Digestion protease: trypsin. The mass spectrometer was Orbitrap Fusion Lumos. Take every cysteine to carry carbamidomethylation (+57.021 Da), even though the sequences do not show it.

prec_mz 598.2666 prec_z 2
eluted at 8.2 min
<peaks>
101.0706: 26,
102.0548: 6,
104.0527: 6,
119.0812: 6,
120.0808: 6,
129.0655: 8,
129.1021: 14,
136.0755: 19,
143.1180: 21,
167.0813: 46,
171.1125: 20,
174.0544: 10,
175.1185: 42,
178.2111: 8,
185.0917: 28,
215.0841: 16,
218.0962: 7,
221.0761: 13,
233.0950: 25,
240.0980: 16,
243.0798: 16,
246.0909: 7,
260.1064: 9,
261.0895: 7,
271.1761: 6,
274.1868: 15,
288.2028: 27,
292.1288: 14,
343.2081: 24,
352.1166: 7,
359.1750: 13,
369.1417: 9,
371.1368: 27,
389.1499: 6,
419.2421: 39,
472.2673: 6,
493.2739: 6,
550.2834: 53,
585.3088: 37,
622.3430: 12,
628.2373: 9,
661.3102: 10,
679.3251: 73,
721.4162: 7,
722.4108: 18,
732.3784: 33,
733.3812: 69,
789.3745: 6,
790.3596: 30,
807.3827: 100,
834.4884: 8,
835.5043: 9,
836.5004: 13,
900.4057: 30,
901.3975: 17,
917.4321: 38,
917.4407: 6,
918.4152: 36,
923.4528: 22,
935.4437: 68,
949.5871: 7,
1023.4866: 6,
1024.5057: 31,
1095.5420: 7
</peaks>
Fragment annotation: y_1 +R 175.1185, y_2 +L 288.2028, y_3 +M 419.2421, y_4 +M 550.2834, y_5 +E 679.3251, y_6 +Q 807.3827, y_7 +Q 935.4437, b_2 +EM 261.0895, b_3 +Q 389.1499, y_2-NH3 271.1761, y_5-H2O 661.3102, y_6-H2O 789.3745, y_6-NH3 790.3596, y_7-H2O 917.4321, y_7-NH3 918.4152, b_2-H2O 243.0798, b_3-H2O 371.1368, b_5-H2O 628.2373, a_1 102.0548, a_2 233.0950, MQ internal 260.1064, Imm-Q 101.0706, Imm-M 104.0527
Peptide: EMQQEMMLR
Posterior probability: 99%
PTMs: none
Theoretical neutral mass: 1194.5195 Da
Precursor mass error: -0.7 ppm
Share of listed intensity explained: 50%
Residues whose order the peaks leave open: E1-M2